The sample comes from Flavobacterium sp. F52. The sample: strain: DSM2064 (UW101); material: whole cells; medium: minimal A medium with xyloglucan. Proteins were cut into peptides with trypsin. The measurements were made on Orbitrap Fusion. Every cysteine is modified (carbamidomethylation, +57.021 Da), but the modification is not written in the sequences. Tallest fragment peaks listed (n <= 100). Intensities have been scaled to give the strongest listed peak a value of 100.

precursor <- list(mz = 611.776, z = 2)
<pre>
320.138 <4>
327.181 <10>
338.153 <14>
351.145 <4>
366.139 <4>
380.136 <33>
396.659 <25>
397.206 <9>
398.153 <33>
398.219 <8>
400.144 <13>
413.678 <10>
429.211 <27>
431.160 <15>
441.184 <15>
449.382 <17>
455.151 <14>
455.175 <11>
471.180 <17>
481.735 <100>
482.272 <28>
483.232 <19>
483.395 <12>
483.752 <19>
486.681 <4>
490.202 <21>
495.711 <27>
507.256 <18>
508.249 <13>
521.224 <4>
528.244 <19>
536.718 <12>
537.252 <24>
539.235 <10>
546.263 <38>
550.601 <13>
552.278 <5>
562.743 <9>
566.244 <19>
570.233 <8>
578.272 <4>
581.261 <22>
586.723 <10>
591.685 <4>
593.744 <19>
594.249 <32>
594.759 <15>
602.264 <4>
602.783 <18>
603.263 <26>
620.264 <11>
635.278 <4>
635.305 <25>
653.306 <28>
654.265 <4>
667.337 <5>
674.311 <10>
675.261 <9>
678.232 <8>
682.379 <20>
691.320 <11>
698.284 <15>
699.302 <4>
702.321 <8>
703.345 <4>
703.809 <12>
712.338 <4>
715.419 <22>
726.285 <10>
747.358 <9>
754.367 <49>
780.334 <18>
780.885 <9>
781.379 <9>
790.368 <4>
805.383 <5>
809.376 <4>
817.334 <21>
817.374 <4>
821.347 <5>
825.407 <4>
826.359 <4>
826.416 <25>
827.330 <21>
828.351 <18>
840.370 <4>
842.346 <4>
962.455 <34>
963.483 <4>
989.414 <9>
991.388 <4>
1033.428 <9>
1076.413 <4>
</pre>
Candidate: MEHATQQYSK, probability 0.99
PTMs: none
Calculated mass: 1221.5448 Da
Bonds covered: 8 of 9
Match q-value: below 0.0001
Precursor neutral mass: 1221.537 Da
Order not fixed by the main ion series: S9-K10
Peak annotations: 380.136 b3-H2O, 397.206 y3, 398.153 b3, 413.678 b7++, 429.211 int(ATQQ), 481.735 y8++, 507.256 y4-H2O, 508.249 y4-NH3, 537.252 y9-H2O++, 546.263 y9++, 570.233 b5, 602.783 precursor-H2O++, 603.263 precursor-NH3++, 635.305 y5-H2O, 698.284 b6, 754.367 y6, 825.407 y7, 826.359 b7, 962.455 y8, 989.414 b8